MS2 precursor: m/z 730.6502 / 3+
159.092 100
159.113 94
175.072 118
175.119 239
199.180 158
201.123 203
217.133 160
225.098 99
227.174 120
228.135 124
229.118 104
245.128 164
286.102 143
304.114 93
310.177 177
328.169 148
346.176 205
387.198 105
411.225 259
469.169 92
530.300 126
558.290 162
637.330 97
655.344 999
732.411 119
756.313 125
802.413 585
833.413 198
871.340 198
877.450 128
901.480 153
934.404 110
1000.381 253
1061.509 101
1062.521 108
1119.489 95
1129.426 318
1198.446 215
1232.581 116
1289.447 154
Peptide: SSEVSHEDEEC[+57.0215]VFPFTYK, 99%
Molecular formula: C96H136N22O35S; Error: +1.3 ppm; Organism: Ovis aries; Residues the ladder does not order: V4-E7, Y17-K18
Fragment assignments:
159.092 100 ?
159.113 94 ?
175.072 118 b(2)
175.119 239 ?
199.180 158 ?
201.123 203 internal EV-CO
217.133 160 internal FP-CO
225.098 99 internal SH
227.174 120 ?
228.135 124 ?
229.118 104 internal EV
245.128 164 internal FP
286.102 143 b(3)-H2O
304.114 93 b(3)
310.177 177 y(2)
328.169 148 ?
346.176 205 internal PFT
387.198 105 ?
411.225 259 y(3)
469.169 92 internal SHED
530.300 126 ?
558.290 162 y(4)
637.330 97 y(5)-H2O
655.344 999 y(5)
732.411 119 ?
756.313 125 b(7)
802.413 585 y(6)
833.413 198 ?
871.340 198 b(8)
877.450 128 ?
901.480 153 y(7)
934.404 110 ?
1000.381 253 b(9)
1061.509 101 y(8)
1062.521 108 y(8) isotope
1119.489 95 ?
1129.426 318 b(10)
1198.446 215 ?
1232.581 116 ?
1289.447 154 b(11)

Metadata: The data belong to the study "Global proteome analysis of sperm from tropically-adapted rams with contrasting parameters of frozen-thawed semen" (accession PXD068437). The analysed material came from Ovis aries. Experimental condition: strain: hair sheep. The digestion used trypsin. MS/MS acquired on Q Exactive Plus.